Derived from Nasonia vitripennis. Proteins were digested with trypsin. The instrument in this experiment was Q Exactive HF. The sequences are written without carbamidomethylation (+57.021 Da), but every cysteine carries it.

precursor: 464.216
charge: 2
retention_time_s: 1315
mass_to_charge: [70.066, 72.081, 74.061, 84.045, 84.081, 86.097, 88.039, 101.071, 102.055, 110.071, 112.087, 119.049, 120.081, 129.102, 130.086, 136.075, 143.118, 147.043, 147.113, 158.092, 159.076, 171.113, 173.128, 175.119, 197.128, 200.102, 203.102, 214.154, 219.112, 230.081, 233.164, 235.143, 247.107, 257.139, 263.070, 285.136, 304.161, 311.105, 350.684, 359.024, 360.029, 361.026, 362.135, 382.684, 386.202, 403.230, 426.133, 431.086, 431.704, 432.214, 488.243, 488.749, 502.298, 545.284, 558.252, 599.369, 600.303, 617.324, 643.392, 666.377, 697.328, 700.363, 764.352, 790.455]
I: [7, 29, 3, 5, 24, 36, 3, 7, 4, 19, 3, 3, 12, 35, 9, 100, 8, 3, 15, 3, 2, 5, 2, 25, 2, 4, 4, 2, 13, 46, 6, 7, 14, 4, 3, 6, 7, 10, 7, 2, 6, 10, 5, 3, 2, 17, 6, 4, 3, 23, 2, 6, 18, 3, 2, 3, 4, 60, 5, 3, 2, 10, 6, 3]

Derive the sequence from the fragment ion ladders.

Taking the precursor at m/z 464.216 with its charge of 2+, we get a neutral mass of 926.417 Da.

We read the y series from the C-terminus, starting from water plus a proton (19.018):
y1 175.119: +156.101 = R
y2 304.161: +129.042 = E
y3 403.230: +99.069 = V
y4 502.298: +99.068 = V
y5 617.324: +115.026 = D
End of the y ladder to MH+: 310.10 = a gap (could be M(+15.99) + Y, in either order)

Reading from the N-terminal end, the b series starts at a proton (1.007):
b2 311.105: +310.098 = a gap (could be M(+15.99) + Y, in either order)
b3 426.133: +115.028 = D

So far the sequence reads <gap 310.098>DVVER, with masses in place of the unread parts.

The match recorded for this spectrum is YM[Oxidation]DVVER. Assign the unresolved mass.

The gap of 310.098 is YM[Oxidation], calculated 310.099.
The peptide's calculated mass is 926.417 Da.

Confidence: 99%
Peak assignments:
136.075  imm(Y)
617.324  y5
72.081  imm(V)
175.119  y1
432.214  parent-64(2+)
502.298  y4
403.230  y3
247.107  b2-64
311.105  b2
700.363  y6-64
304.161  y2
350.684  y6-64(2+)
426.133  b3
84.045  imm(E-18)
362.135  b3-64
600.303  y5-17
102.055  imm(E)
382.684  y6(2+)
88.039  imm(D)
158.092  y1-17
263.070  int. M[Oxidation]D
112.087  imm(R-17)
386.202  y3-17